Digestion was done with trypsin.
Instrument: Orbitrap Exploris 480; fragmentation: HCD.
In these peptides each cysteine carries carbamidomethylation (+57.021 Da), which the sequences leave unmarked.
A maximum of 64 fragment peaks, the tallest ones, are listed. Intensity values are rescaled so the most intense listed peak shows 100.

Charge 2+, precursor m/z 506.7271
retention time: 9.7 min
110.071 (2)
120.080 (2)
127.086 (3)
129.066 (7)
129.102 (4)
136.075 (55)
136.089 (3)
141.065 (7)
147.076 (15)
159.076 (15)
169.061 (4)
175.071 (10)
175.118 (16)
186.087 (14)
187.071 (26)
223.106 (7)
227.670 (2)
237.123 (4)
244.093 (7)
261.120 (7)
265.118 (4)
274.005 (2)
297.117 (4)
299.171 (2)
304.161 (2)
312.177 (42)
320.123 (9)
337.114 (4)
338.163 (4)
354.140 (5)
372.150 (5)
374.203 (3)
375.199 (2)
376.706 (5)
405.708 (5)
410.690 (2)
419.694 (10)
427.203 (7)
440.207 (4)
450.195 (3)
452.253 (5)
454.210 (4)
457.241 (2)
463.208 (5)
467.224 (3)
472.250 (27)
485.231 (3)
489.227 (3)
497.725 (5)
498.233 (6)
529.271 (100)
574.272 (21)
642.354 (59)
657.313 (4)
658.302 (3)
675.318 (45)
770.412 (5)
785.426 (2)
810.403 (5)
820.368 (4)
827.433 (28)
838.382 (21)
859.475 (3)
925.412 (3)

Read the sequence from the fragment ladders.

A precursor at m/z 506.7271 with charge 2+ means a neutral mass of 1011.440 Da.

y series | from C-terminus | start H2O + H+ (19.018):
y1 175.118: +156.100 = R
y2 312.177: +137.059 = H
y3 427.203: +115.026 = D
y4 574.272: +147.069 = F
y5 675.318: +101.046 = T
y6 838.382: +163.064 = Y
y7 925.412: +87.030 = S
Delta mass, final y ion to intact peptide (MH+): 87.03 = S

SSYTFDHR, calculated mass 1011.441 Da, is the peptide that was matched.

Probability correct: 0.99
Assignments: y1 (175.118), y2 (312.177), y3 (427.203), y4 (574.272), y5 (675.318), y5++ (338.163), y6 (838.382), y6++ (419.694), y7 (925.412), y7++ (463.208), b2 (175.071), y5-H2O (657.313), y6-H2O (820.368), y6-H2O++ (410.690), b3-H2O (320.123), a2 (147.076), prec-H2O++ (497.725), int YT-CO (237.123), int YT (265.118), H immonium (110.071), F immonium (120.080), Y immonium (136.075)